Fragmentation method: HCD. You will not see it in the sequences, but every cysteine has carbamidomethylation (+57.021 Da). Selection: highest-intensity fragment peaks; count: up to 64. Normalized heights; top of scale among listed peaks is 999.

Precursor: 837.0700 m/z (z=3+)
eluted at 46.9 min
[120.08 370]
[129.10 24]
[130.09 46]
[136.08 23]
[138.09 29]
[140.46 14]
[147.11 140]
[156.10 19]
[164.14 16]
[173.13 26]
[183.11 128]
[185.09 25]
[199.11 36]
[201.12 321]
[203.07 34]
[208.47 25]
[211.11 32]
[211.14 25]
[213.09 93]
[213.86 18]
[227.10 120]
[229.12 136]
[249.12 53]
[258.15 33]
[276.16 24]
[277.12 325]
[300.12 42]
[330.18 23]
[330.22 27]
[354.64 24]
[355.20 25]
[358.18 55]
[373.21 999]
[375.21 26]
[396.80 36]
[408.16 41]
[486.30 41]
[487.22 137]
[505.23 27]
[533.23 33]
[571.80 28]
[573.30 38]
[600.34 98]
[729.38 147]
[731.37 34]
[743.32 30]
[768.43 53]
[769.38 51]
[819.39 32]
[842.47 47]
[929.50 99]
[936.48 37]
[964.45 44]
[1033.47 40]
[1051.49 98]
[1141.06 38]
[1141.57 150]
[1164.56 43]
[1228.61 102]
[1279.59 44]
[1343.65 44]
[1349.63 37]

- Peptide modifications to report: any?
  The answer is no.

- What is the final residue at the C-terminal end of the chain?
  Lysine, i.e. K.

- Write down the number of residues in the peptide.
  22 residues.

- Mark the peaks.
  147.11 y1+ +K | 276.16 y2+ +E | 373.21 y3+ +P | 486.30 y4+ +I | 600.34 y5+ +N | 729.38 y6+ +E | 842.47 y7+ +L | 929.50 y8+ +S | 1141.57 y10+ +PD | 1228.61 y11+ +S | 1343.65 y12+ +D | 129.10 y1-H2O+ | 130.09 y1-NH3+ | 258.15 y2-H2O+ | 355.20 y3-H2O+ | 173.13 int SL-CO | 183.11 int SL-H2O | 185.09 int SP | 199.11 int PE-CO | 201.12 int SL | 203.07 int DS | 211.14 int IP | 213.09 int PD | 227.10 int PE | 300.12 int DSP | 120.08 imm(F)

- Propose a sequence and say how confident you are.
  TDVILMCFSVDSPDSLENIPEK (prob. 0.98)

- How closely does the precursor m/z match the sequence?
  The m/z calculates to 837.0661, so the error is +4.7 ppm.

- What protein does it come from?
  Rho-related GTP-binding protein RhoB (RHOB, P62745), residues 77 to 98.

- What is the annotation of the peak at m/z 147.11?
  It is y1+ at m/z 147.11: the last residue (K), charge 1+.